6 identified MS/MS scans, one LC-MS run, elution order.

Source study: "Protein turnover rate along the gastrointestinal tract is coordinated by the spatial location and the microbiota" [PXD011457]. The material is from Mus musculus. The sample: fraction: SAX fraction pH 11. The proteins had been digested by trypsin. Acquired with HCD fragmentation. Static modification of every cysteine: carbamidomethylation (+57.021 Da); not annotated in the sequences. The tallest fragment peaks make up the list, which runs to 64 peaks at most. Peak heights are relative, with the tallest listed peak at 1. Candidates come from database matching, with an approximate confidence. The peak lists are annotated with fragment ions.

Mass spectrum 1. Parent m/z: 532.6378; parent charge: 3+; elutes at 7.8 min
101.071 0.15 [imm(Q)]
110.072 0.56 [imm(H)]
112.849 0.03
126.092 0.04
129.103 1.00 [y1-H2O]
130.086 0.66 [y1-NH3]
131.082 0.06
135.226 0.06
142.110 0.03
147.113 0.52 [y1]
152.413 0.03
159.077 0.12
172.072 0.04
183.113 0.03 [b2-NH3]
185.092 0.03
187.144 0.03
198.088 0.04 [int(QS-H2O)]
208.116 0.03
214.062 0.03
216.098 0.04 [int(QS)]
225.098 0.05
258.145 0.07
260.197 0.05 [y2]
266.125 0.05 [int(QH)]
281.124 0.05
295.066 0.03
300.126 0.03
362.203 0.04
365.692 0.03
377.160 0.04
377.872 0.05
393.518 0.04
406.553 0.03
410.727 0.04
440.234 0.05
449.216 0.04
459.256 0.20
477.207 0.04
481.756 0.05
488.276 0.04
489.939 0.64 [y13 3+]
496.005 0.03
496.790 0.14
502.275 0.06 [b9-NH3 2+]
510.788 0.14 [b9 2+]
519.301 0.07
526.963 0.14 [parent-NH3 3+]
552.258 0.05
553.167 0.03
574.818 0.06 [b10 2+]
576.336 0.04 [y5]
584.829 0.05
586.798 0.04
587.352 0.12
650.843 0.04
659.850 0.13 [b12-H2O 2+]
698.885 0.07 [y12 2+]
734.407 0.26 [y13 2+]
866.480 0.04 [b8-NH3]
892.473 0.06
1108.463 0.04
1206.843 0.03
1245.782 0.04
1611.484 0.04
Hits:
  KAQSRLAQHQSTIK [99%]
Mods: none
Error: +0.8 ppm
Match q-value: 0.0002
Precursor neutral mass: 1594.892 Da

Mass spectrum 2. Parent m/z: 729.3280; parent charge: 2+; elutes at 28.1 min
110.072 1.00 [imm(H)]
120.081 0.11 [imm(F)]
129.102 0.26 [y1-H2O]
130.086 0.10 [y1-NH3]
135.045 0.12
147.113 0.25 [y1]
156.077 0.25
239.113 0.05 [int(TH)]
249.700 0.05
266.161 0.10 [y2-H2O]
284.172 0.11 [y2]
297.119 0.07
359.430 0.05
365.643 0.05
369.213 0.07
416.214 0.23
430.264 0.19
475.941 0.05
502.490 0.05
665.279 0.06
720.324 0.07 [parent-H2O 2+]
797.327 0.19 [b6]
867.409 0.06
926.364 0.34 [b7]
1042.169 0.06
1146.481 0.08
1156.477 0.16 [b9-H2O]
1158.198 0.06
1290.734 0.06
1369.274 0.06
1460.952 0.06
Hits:
  CRTSYEEFTHK [90%]
Mods: only the fixed ones
Error: +0.6 ppm
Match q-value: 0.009
Precursor neutral mass: 1456.641 Da

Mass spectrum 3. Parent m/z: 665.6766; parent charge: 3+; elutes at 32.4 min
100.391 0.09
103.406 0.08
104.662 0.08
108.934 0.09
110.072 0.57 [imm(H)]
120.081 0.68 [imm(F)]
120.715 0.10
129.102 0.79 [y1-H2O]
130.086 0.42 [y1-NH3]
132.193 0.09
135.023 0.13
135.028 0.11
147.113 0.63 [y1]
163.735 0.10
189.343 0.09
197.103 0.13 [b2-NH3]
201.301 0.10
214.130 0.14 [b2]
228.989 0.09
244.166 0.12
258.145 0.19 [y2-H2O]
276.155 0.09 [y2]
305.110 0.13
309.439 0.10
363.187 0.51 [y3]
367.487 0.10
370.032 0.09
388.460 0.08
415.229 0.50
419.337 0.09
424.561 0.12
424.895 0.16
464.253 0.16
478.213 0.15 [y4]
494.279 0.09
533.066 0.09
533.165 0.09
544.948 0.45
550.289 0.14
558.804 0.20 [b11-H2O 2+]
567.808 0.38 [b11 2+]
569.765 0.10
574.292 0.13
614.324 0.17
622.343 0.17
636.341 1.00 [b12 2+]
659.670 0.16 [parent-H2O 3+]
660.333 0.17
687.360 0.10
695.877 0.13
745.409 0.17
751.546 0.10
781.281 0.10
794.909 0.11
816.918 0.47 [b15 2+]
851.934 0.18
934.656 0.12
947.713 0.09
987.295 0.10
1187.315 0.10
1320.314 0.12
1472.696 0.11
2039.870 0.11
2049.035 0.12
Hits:
  GRDVHRAGIATHFVDSEK [90%]
Mods: none
Error: -0.1 ppm
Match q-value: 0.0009
Precursor neutral mass: 1994.008 Da

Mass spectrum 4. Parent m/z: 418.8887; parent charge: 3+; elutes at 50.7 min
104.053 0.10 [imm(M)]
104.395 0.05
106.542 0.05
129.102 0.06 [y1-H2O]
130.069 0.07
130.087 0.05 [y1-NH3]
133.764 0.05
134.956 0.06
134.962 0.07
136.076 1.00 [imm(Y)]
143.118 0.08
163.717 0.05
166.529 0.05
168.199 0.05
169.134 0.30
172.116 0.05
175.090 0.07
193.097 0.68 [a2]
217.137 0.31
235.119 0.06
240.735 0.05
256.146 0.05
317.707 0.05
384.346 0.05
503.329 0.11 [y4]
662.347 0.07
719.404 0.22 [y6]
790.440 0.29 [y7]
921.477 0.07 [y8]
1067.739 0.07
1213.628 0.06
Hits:
  GYIMASELRSK [90%]
Mods: none
Error: +0.4 ppm
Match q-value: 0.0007
Precursor neutral mass: 1253.644 Da

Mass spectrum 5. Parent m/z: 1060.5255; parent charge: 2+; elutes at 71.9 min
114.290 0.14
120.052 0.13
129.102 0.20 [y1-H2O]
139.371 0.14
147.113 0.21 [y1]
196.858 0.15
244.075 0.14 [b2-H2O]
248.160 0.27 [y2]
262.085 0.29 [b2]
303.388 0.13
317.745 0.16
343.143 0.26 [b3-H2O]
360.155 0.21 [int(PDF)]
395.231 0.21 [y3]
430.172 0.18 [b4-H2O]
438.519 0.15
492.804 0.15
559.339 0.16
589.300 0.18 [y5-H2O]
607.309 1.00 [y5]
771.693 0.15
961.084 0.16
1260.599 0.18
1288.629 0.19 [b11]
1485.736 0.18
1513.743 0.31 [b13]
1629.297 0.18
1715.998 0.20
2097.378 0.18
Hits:
  CTVSVETRLNQPQPDFTK [90%]
Mods: only the fixed ones
Error: -0.2 ppm
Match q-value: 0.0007
Precursor neutral mass: 2119.036 Da

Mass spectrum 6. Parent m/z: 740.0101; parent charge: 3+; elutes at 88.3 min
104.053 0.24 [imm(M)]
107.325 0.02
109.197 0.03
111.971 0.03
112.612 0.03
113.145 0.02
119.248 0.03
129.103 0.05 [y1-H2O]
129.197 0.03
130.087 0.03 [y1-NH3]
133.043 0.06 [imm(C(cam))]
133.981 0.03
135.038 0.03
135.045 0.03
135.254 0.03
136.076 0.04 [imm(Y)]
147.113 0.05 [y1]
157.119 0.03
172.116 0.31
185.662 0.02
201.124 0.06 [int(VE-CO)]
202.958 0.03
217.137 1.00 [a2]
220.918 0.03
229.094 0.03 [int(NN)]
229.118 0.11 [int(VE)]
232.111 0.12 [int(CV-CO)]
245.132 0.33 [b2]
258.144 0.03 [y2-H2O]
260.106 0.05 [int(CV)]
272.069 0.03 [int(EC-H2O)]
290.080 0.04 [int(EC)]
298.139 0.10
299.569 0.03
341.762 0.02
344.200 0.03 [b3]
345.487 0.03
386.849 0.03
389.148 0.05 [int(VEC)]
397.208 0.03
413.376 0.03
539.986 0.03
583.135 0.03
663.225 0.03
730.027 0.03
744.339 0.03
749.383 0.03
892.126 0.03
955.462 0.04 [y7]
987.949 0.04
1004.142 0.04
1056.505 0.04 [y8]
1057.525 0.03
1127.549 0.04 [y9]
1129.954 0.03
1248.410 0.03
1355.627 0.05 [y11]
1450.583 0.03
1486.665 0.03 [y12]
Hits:
  MIVECVMNNATCTRVYEK [90%]
Mods: only the fixed ones
Error: +1.5 ppm
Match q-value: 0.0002
Precursor neutral mass: 2217.008 Da